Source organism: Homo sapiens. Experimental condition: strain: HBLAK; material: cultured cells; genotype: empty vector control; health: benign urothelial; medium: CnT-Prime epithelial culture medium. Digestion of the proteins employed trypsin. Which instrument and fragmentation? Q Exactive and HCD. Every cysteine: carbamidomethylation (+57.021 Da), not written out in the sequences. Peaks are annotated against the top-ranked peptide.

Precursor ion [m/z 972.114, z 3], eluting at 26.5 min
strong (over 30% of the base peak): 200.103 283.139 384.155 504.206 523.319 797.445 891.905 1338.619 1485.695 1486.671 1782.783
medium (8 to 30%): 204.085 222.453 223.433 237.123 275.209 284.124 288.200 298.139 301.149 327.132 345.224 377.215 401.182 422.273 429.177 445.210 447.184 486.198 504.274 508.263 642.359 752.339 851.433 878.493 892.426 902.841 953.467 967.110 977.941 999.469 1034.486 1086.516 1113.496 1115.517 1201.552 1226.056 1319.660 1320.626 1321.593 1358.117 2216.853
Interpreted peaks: 275.209 y2, 422.273 y3, 523.319 y4, 797.445 y6, 1086.516 y9, 1201.552 y10, 1338.619 y11, 1485.695 y12, 891.905 y15 2+, 977.941 y17 2+, 1034.486 y18 2+, 1226.056 y21 2+, 1358.117 y23 2+, 200.103 b2, 301.149 b3, 1320.626 y11-H2O, 1321.593 y11-NH3, 283.139 b3-H2O, 284.124 b3-NH3, 447.184 b4-NH3, 504.206 b5-NH3, 999.469 b9-H2O, 298.139 internal PAE, 327.132 internal YY, 384.155 internal YGY, 445.210 internal PAEF
Possible sequences:
1. QATYGYYLGN(deam)PAEFHDSSDHHTFKK 85%
2. QATYGYYLGNPAEFHDSSDHHTFKK as its M+1 isotope 10%
PTMs: deamidation on N10
Monoisotopic mass: 2913.2994 Da
Backbone bonds with an ion: 14 of 24
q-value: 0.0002
From protein: Reticulocalbin-1 (RCN1, Q15293)
Protein positions: 142-166
Species: Homo sapiens
Neutral mass: 2913.320 Da